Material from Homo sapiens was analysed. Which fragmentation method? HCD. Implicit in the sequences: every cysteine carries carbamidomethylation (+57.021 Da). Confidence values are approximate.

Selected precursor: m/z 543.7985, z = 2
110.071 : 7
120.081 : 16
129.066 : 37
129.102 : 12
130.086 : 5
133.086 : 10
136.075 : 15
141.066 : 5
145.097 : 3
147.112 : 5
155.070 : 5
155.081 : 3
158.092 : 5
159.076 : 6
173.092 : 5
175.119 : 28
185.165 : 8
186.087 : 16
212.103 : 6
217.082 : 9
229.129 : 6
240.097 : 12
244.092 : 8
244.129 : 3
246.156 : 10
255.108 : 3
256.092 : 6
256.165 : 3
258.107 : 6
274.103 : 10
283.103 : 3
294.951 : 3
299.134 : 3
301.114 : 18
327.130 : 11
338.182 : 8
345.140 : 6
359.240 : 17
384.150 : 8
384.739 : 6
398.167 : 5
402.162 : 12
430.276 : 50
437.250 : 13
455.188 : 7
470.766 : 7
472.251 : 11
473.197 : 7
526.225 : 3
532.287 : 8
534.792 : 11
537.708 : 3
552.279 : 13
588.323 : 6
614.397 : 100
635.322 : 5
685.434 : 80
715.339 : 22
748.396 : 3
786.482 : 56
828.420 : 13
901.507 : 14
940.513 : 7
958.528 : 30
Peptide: GAGDTAALALAR
Conf.: confident
Competing matches: nothing close
Chemical formula: C45H79N15O16 | Mass error: -0.4 ppm | Matched intensity: 71% | Protein: NLR family member X1 (NLRX1, Q86UT6) | Species: Homo sapiens | Neutral mass: 1085.582 Da | Stretches of unproven order: G1-A2, A7-L8
Fragment annotation: [(614.397, "y6"), (685.434, "y7"), (786.482, "y8"), (430.276, "y4"), (129.066, "b2"), (958.528, "y10"), (175.119, "y1"), (301.114, "b4"), (359.240, "y3"), (186.087, "b3"), (901.507, "y9"), (402.162, "b5"), (534.792, "precursor-H2O 2+"), (246.156, "y2"), (274.103, "int(GDT)"), (217.082, "int(DT)"), (384.150, "b5-H2O"), (244.092, "int(AGD)"), (455.188, "b6-H2O"), (473.197, "b6"), (470.766, "y10-H2O 2+"), (940.513, "y10-H2O"), (384.739, "y8-H2O 2+"), (229.129, "y2-NH3"), (256.092, "int(GDT-H2O)"), (345.140, "int(AGDT)"), (173.092, "int(TA)"), (158.092, "a3"), (244.129, "int(TAA)"), (145.097, "int(TA-CO)"), (256.165, "int(AAL)"), (526.225, "b7-H2O"), (155.081, "int(TA-H2O)"), (283.103, "b4-H2O")]